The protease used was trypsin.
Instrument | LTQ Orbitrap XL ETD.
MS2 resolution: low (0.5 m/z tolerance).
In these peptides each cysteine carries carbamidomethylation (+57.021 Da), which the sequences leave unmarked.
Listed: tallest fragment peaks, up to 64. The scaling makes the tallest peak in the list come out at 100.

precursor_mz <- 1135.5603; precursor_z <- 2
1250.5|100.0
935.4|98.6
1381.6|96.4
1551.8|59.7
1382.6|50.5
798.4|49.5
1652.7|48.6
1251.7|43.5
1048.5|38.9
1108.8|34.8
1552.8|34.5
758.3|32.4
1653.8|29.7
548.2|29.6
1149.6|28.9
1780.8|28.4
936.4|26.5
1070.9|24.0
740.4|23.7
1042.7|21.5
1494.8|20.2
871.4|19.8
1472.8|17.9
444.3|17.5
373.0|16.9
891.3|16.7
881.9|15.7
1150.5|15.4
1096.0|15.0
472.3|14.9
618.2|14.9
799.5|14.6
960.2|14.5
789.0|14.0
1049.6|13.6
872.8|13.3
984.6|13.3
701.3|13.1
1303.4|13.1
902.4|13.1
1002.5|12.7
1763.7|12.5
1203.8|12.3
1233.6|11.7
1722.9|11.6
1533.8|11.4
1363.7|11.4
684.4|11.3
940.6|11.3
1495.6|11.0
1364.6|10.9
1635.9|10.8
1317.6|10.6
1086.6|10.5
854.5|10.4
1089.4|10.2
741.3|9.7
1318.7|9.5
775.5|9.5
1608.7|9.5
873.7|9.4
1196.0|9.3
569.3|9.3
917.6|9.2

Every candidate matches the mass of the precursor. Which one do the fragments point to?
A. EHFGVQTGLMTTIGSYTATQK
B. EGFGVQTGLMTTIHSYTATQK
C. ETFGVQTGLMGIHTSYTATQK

B, that is, EGFGVQTGLMTTIHSYTATQK. b and y ions matched in the spectrum: 7 for A, 18 for B and 7 for C.

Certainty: secure
Fragment matches:
m/z 373.0: b4-H2O
m/z 472.3: b5-H2O
m/z 548.2: y5
m/z 618.2: b6
m/z 701.3: b7-H2O
m/z 758.3: b8-H2O
m/z 798.4: y7
m/z 799.5: y7 isotope
m/z 871.4: b9-H2O
m/z 891.3: y16²⁺
m/z 935.4: y8
m/z 936.4: y8 isotope
m/z 940.6: y17²⁺
m/z 1002.5: b10-H2O
m/z 1042.7: y19²⁺
m/z 1048.5: y9
m/z 1049.6: y9 isotope
m/z 1149.6: y10
m/z 1150.5: y10 isotope
m/z 1233.6: y11-NH3
m/z 1250.5: y11
m/z 1251.7: y11 isotope
m/z 1317.6: b13-H2O
m/z 1318.7: b13-H2O isotope
m/z 1363.7: y12-H2O
m/z 1364.6: y12-H2O isotope
m/z 1381.6: y12
m/z 1382.6: y12 isotope
m/z 1472.8: b14
m/z 1494.8: y13
m/z 1495.6: y13 isotope
m/z 1533.8: y14-H2O
m/z 1551.8: y14
m/z 1552.8: y14 isotope
m/z 1652.7: y15
m/z 1653.8: y15 isotope
m/z 1722.9: b16
m/z 1780.8: y16